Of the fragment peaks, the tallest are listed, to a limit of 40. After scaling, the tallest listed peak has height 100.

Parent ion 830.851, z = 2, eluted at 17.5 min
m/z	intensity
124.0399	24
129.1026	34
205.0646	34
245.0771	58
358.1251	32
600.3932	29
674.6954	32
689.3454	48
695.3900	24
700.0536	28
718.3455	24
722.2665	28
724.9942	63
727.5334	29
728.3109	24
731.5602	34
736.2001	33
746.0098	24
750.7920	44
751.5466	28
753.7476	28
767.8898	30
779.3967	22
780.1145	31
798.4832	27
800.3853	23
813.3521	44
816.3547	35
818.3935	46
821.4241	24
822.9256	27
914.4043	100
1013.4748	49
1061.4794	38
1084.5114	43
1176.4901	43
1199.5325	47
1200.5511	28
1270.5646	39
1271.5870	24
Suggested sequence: GM(ox)GEADAVTGNTC(pam)GYK (35%)
Measured neutral mass: 1659.687 Da
What each peak is:
* 813.35 = y_7
* 914.40 = y_8
* 1013.47 = y_9
* 1084.51 = y_10
* 1199.53 = y_11
* 1270.56 = y_12
* 205.06 = b_2
* 129.10 = y_1-18

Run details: Peptides were generated by digestion with trypsin. The mass spectrometer used was LTQ Orbitrap Elite, with HCD as the fragmentation method.